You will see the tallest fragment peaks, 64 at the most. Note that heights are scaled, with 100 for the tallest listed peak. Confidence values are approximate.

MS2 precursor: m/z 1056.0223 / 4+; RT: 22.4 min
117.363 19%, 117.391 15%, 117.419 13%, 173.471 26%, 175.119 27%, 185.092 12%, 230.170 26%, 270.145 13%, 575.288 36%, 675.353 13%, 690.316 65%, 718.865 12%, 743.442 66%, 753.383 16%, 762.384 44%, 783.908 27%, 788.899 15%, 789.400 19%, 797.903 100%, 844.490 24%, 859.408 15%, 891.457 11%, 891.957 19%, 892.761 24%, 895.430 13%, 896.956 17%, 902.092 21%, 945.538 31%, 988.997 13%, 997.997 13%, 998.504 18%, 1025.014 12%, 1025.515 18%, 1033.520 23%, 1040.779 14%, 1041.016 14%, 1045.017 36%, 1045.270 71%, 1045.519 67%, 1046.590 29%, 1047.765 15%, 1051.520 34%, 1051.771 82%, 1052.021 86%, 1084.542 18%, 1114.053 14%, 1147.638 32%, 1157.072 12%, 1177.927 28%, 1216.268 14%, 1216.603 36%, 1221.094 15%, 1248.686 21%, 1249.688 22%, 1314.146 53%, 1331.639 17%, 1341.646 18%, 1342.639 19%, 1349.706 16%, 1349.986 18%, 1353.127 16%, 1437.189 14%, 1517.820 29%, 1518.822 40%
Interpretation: [TMT6plex]-TEDDGK[TMT6plex]GSTSSAPTTTATGSENQPATTTTTTPSLASLR + a sodium ion in place of a proton (+21.982 Da) (site open)
Estimated confidence: possible
Marked peaks: 175.119 (y1+) | 185.092 (int(PS)) | 230.170 (whole tag) | 270.145 (int(APT)) | 575.288 (b3+) | 675.353 (b9++) | 690.316 (b4+) | 718.865 (b10++) | 743.442 (y7+) | 753.383 (b11-H2O++) | 762.384 (b11++) | 788.899 (b12-H2O++) | 789.400 (b12-H2O++ isotope) | 797.903 (b12++) | 844.490 (y8+) | 896.956 (b14++) | 945.538 (y9+) | 988.997 (b16-H2O++) | 997.997 (b16++) | 998.504 (b16++ isotope) | 1025.014 (b17-NH3++) | 1025.515 (b17-NH3++ isotope) | 1033.520 (b17++) | 1046.590 (y10+) | 1051.520 (precursor-H2O++++) | 1051.771 (precursor-NH3++++) | 1052.021 (precursor-NH3++++ isotope) | 1114.053 (y22++) | 1147.638 (y11+) | 1177.927 (y34+++) | 1216.268 (y35+++) | 1216.603 (y35+++ isotope) | 1248.686 (y12+) | 1249.688 (y12+ isotope) | 1314.146 (y26++) | 1349.706 (b9+) | 1517.820 (y15+) | 1518.822 (y15+ isotope)

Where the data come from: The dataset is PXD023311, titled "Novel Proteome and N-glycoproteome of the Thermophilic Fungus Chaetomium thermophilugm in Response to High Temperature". The analysed material came from Thermochaetoides thermophila. Recorded for this sample: strain: CGMCC 3.17990; material: mycelium; medium: CCM medium; time: 3 days growth; temperature: 30, 50 and 55 °C mixed in one TMT set; fraction: 4. enzyme=trypsin. The measurements used Q Exactive Plus as the mass spectrometer and HCD for fragmentation.